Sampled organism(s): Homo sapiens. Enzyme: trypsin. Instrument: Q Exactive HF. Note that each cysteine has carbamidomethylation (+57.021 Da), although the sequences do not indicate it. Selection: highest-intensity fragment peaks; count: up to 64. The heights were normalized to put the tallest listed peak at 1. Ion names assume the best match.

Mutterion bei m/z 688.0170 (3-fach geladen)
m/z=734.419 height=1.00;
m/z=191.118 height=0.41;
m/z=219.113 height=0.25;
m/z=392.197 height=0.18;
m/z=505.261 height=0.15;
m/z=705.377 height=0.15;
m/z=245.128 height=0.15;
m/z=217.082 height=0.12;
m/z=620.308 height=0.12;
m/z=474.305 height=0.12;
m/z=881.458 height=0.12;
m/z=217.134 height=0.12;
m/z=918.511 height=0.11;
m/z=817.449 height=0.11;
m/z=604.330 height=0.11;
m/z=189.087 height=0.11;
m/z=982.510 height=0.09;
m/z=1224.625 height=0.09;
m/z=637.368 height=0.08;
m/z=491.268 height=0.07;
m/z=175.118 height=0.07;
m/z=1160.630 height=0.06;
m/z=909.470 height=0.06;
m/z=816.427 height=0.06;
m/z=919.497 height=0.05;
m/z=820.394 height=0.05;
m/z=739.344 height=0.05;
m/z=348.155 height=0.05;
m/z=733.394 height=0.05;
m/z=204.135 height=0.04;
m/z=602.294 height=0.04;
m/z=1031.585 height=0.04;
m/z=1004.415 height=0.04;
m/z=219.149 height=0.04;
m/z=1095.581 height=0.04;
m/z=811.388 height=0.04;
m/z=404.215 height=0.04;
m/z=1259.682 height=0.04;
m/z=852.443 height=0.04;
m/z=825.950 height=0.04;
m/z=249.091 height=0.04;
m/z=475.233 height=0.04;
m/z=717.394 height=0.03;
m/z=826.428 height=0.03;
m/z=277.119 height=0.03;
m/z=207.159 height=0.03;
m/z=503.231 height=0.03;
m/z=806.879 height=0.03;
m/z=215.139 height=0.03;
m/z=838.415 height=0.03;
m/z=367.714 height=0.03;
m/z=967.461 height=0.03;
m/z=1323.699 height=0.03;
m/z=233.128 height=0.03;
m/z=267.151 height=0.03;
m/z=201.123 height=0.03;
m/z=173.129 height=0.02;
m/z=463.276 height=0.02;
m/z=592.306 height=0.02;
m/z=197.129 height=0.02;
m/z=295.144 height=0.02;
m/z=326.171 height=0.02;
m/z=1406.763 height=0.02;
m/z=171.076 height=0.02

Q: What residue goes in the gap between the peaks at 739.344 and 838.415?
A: The two peaks differ by 99.071; this matches valine (V), residue mass 99.068.

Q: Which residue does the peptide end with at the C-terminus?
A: Arginine, written R.

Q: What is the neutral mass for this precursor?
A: Neutral mass: 2061.029 Da; formula: (m/z − 1.00728) × 3.

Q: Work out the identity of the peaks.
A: 175.118 [y1], 474.305 [y4], 637.368 [y5], 734.419 [y6], 367.714 [y6++], 881.458 [y7], 982.510 [y8], 1095.581 [y9], 1224.625 [y10], 1323.699 [y11], 219.113 [b2], 348.155 [b3], 739.344 [b6], 838.415 [b7], 967.461 [b8], 717.394 [y6-NH3], 918.511 [y8-CH4SO], 1031.585 [y9-CH4SO], 1160.630 [y10-CH4SO], 1406.763 [y12-CH4SO], 820.394 [b7-H2O], 191.118 [a2], 197.129 [int. LT-H2O], 215.139 [int. LT], 217.134 [int. PF-CO], 245.128 [int. PF], 249.091 [int. TM[+15.9949]], 267.151 [int. FF-CO], 277.119 [int. FQ[+0.9840]], 295.144 [int. FF], 392.197 [int. PFF], 491.268 [int. PFFV], 620.308 [int. PFFVE], 733.394 [int. PFFVEL]

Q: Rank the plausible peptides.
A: AFQ[+0.9840]PFFVELTM[+15.9949]PYSVIR
Probability: 0.99

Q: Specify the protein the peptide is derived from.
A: Pregnancy zone protein (PZP, P20742), residues 794 to 810 (shared; other genes: 1).